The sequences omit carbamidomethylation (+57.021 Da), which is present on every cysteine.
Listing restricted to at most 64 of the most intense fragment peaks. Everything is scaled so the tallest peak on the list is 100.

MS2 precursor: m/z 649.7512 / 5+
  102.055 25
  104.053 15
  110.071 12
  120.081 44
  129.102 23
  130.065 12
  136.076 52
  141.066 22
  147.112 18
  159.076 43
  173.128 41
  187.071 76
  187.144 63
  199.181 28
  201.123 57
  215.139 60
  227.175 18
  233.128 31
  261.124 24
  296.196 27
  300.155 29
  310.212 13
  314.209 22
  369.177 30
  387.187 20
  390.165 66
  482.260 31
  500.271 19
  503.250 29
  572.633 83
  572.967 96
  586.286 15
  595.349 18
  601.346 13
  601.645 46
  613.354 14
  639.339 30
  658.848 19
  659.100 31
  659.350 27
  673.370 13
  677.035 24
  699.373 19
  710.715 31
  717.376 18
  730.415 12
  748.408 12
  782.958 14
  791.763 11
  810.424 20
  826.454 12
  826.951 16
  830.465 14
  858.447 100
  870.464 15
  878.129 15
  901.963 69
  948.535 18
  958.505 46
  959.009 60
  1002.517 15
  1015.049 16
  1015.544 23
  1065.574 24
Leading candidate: GELSIIPYEITLLSPCLHM[Oxidation]LPHLHFGLK (very strong)
PTMs: oxidation on M19; Elemental formula: C151H238N36O39S2; Theoretical neutral mass: 3243.7188 Da; Mass error: +0.2 ppm; Explained intensity: 83%; Residues whose order the peaks leave open: G1-E2, P7-E9, P15-L17, H18-L20, P21-L23, H24-L27
Fragment assignments: 102.055 [imm(E)], 104.053 [imm(M)], 110.071 [imm(H)], 120.081 [imm(F)], 129.102 [y1-18], 136.076 [imm(Y)], 147.112 [y1], 159.076 [a2], 187.071 [b2], 187.144 [int(IT-28)], 199.181 [int(II-28)], 201.123 [y5^3+], 215.139 [int(IT)], 227.175 [int(II)], 233.128 [int(PY-28)], 261.124 [int(PY)], 296.196 [int(LSI-18)], 300.155 [b3], 314.209 [int(LSI)], 369.177 [b4-18], 387.187 [b4], 390.165 [int(PYE)], 482.260 [b5-18], 500.271 [b5], 503.250 [int(IPYE)], 572.633 [y14^3+], 572.967 [y14^3+ M+1], 595.349 [b6-18], 601.346 [y5], 601.645 [y15^3+], 613.354 [b6], 639.339 [y16^3+], 673.370 [y11^2+], 677.035 [y17^3+], 710.715 [y18^3+], 748.408 [y19^3+], 858.447 [y14^2+], 878.129 [y22^3+], 901.963 [y15^2+], 948.535 [y8], 958.505 [y16^2+], 959.009 [y16^2+ M+1], 1002.517 [b9], 1015.049 [y17^2+], 1015.544 [y17^2+ M+1], 1065.574 [y18^2+]

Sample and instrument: Sample from Homo sapiens. The sample: extract: K-GG peptide immunoprecipitation; dose: 15 mg protein input. Digestion was done with trypsin. Acquired with HCD fragmentation.